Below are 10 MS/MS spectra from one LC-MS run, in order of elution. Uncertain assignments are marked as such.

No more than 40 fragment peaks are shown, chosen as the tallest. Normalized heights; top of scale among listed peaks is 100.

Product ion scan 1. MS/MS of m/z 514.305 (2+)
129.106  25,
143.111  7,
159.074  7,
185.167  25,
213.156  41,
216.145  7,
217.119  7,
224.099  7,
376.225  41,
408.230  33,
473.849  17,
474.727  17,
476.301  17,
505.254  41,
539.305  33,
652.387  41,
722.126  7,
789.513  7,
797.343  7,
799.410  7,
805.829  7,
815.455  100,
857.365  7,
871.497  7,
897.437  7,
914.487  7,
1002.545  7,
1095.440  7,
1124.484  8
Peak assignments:
539.31	y4
652.39	y5
815.46	y6
408.23	y6++
213.16	b2
376.23	b3
185.17	a2
Top candidate: IVYLVHQR, 0.55

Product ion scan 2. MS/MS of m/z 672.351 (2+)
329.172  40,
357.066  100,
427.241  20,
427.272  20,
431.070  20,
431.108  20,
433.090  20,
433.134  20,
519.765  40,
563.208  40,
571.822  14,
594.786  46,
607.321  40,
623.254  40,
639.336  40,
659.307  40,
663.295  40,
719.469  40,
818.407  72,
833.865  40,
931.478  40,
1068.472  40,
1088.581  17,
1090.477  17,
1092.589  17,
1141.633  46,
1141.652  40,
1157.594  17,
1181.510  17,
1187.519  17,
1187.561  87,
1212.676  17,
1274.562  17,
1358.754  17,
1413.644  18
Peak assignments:
818.41	y6
931.48	y7
1141.63	y9
1212.68	y10
Top candidate: MAPLIQEEKER, 0.70

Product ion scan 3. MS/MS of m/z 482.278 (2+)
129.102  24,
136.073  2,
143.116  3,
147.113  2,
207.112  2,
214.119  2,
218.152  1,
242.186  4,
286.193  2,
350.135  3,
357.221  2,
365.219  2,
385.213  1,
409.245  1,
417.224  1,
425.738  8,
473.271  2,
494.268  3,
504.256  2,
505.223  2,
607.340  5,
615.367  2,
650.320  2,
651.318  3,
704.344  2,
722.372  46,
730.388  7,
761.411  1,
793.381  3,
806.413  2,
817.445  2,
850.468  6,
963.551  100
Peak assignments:
147.11	y1
218.15	y2
365.22	y3
607.34	y5
722.37	y6
850.47	y7
425.74	y7++
242.19	b2
817.45	b7
129.10	y1-H2O
417.22	y7-NH3++
473.27	precursor-H2O++
963.55	precursor
Top candidate: LKDIEFAK, 0.99
Theoretical neutral mass: 962.5437 Da; Backbone bonds with an ion: 6 of 7; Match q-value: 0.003; Stretches of unproven order: I4-E5

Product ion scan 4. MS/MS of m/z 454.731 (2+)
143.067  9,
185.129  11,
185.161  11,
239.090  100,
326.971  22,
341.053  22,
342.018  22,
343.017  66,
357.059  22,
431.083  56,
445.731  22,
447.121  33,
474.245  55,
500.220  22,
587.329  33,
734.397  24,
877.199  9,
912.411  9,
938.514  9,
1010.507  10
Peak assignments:
474.25	y5
587.33	y6
734.40	y7
445.73	precursor-H2O++
Top candidate: SSFLNAGGR, 0.80

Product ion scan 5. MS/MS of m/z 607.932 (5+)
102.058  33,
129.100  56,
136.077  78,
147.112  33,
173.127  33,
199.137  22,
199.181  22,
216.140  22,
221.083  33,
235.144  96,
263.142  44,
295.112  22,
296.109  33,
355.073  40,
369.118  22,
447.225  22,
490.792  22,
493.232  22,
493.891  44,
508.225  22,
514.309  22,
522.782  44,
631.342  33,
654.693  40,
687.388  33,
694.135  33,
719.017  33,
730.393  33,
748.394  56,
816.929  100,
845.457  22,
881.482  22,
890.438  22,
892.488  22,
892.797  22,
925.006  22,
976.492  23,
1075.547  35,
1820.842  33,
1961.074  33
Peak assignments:
816.93	y14++
1961.07	y17
687.39	y18+++
730.39	y19+++
263.14	b2
748.39	b6
976.49	b8
1075.55	b9
235.14	a2
136.08	imm(Y)
Top candidate: YVVKEEVEVLSKPQPQQRPPSQVSQR, 0.60

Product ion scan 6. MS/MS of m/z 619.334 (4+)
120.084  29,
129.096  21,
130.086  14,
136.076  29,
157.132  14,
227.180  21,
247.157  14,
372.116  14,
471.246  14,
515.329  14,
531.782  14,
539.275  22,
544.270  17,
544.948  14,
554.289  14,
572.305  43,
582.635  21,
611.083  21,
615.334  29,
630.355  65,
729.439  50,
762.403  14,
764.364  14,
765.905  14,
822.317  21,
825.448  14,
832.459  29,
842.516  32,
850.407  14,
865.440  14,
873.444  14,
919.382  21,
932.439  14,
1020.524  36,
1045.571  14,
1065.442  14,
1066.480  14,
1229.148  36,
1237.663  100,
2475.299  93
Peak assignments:
515.33	y4
630.36	y5
729.44	y6
842.52	y7
544.95	b14+++
873.44	b15++
582.64	b15+++
1237.66	precursor++
Top candidate: KGRPDEEKAQLHNELVDNLLR, 0.60

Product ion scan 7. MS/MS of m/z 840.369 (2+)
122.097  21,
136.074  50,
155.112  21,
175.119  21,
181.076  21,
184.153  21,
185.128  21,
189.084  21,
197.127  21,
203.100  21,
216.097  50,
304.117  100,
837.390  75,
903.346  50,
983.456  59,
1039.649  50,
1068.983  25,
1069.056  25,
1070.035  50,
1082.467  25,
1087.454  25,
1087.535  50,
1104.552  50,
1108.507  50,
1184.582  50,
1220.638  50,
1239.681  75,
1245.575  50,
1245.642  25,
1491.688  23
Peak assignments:
983.46	y7
1245.58	y9
189.08	b2
304.12	b3
136.07	imm(Y)
Top candidate: TSDMYVFSYFYEK, 0.65

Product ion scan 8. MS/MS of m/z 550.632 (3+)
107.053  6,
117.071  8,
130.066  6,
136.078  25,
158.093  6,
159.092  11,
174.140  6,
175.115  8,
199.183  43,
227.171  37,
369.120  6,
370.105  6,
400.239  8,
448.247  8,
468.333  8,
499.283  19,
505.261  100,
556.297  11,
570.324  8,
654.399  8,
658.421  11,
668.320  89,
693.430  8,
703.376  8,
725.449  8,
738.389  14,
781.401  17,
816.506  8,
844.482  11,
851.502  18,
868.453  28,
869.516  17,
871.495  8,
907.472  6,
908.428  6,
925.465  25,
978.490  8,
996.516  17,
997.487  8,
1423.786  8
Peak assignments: nothing assigned
Top candidate: no reliable match

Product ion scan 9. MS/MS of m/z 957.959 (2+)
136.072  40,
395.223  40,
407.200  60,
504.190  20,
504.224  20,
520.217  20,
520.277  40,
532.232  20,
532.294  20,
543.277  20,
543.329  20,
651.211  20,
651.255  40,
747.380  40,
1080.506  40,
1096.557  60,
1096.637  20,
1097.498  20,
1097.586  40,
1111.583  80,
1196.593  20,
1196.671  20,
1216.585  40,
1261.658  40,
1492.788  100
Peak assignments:
407.20	y3
520.28	y4
1096.56	y10
1492.79	y14
Top candidate: GDSYPAEVAATVYAIMEK, 0.60

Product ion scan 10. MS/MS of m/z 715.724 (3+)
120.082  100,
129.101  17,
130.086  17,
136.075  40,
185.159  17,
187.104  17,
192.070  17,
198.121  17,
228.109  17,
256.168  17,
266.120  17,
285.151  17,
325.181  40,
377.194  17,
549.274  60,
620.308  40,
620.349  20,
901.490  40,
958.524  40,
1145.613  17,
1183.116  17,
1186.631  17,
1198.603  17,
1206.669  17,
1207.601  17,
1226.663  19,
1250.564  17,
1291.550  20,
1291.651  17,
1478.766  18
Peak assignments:
377.19	y3
549.27	y5
620.31	y6
901.49	y9
958.52	y10
1226.66	b13-H2O
120.08	imm(F)
Top candidate: MFDVIVVGAGVVGPAIATAMAR, 0.60

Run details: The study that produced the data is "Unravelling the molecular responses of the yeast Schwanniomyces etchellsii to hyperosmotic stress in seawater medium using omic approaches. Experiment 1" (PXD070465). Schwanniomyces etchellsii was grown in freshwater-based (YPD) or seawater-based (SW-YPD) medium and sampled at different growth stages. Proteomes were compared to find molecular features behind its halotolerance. The sample: organism: Schwanniomyces etchellsii; strain: CECT 11406; material: yeast cells. Digestion enzyme: trypsin. Instrument = TripleTOF 6600+.